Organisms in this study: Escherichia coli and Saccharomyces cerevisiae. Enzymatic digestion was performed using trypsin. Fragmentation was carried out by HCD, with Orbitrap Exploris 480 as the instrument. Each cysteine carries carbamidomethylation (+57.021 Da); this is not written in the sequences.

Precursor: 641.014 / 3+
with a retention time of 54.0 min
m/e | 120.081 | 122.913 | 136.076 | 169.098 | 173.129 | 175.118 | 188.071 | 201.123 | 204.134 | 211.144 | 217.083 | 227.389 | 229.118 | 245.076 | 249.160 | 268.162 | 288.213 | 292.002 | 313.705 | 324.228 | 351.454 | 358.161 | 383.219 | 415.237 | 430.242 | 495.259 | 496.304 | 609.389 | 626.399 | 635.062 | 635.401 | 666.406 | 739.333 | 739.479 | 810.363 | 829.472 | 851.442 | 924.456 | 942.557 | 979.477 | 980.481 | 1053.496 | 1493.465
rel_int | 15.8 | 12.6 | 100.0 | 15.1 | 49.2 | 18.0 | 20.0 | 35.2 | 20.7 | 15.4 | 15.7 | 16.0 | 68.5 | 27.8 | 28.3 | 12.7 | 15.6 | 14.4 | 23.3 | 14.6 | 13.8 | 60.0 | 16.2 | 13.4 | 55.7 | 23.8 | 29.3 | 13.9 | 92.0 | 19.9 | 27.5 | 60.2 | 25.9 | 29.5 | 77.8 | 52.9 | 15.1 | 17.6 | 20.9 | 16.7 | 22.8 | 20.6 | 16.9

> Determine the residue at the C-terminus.
Arginine [R].

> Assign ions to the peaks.
136.076 is Y immonium, 173.129 is a2, 175.118 is y1, 201.123 is b2, 383.219 is y3, 415.237 is y7^2+, 496.304 is y4, 609.389 is y5, 666.406 is y6, 829.472 is y7, 851.442 is b8, 942.557 is y8, 979.477 is b9

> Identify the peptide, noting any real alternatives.
SIIEHAAEQLYGLIHAR
Est. probability: 99%

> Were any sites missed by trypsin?
Missed sites: 0.

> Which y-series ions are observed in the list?
y1, y3, y4, y5, y6, y7 and y8.

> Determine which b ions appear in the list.
b2, b8 and b9.